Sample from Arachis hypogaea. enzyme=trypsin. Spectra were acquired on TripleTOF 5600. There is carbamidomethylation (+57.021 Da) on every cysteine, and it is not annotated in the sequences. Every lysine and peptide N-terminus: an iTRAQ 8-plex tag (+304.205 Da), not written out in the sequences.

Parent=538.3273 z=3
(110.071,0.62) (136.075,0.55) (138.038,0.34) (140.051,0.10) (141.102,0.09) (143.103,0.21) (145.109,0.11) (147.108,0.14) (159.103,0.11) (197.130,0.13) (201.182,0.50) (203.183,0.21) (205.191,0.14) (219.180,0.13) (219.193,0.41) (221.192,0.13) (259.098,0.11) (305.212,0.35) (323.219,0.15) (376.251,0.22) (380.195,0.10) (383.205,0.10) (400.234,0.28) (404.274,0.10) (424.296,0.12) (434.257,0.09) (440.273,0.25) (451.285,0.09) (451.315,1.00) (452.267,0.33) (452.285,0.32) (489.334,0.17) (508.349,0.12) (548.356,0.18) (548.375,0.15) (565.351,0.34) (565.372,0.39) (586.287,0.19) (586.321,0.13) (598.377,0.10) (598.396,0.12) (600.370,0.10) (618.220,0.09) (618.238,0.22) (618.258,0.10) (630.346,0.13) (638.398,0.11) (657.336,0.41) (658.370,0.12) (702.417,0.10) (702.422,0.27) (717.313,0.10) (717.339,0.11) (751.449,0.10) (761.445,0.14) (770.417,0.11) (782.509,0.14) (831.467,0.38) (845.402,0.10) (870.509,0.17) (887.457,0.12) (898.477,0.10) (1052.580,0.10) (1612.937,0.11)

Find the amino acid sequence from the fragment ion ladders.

For the precursor at m/z 538.3273 in charge state 3+, the neutral mass is 1611.960 Da.

y series (read from the C-terminus; start 19.018, water plus a proton):
y1 451.315: +432.297 = K(+304.21)
y2 598.396: +147.081 = F
y4 782.509: +184.113 = possibly A + L/I
Subtract the last y ion from the whole peptide (MH+): 830.46 = a gap, left open

With a proton (1.007) as the starting point, the b ladder from the N-terminus reads:
b1 452.285: +451.278 = F with the terminal +304.21
b2 565.372: +113.087 = L/I
b3 702.422: +137.050 = H
b4 831.467: +129.045 = E

The steps fix FLHE<gap 184.113>FK, where a mass stands for residues that they leave open. Each L may be isoleucine.

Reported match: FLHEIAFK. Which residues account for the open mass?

Gap 184.113 -> IA (184.121)
Its calculated mass is 1611.960 Da, and the precursor gives 1611.960.

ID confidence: 0.99
Ion assignments: y(1) (451.315) | y(2) (598.396) | y(4) (782.509) | b(1) (452.285) | b(2) (565.372) | b(3) (702.422) | b(4) (831.467) | int. LHE (380.195) | immonium H (110.071) | whole tag (305.212)